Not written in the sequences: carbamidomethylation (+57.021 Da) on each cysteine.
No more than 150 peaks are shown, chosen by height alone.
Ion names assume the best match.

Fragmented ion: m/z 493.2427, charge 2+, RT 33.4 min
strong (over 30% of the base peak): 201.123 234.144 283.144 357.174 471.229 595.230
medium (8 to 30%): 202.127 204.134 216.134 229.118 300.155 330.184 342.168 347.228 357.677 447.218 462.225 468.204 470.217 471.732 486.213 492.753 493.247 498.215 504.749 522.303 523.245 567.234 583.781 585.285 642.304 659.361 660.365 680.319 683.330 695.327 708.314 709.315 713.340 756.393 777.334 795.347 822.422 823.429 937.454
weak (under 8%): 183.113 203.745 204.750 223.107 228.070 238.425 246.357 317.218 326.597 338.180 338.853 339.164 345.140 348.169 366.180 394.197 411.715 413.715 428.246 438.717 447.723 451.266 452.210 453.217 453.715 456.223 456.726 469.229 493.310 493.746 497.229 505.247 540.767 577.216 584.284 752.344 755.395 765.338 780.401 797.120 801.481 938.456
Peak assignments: 234.14 = y2 +SK, 347.23 = y3 +L, 486.21 = y4 +D(+23.96), 585.29 = y5 +V, 229.12 = b2 +DI, 300.16 = b3 +A, 752.34 = b7, 216.13 = y2-H2O, 468.20 = y4-H2O, 201.12 = a2, 202.13 = a2 13C
Best match: DIATVDLSK with an aluminium ion in place of three protons (+23.958 Da) (unlocalised) - 90%
Protein: Putative UPF0619 GPI-anchored membrane protein (CTHT_0072360, G0SFW3) | Location: 66-74 | Neutral mass: 984.471 Da

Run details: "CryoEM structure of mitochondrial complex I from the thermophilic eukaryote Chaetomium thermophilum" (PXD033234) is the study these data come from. Origin (species): Thermochaetoides thermophila. Sample details: material: purified mitochondrial complex I. Proteins were cut into peptides with trypsin. How were the spectra acquired? On Orbitrap Fusion Lumos, using HCD.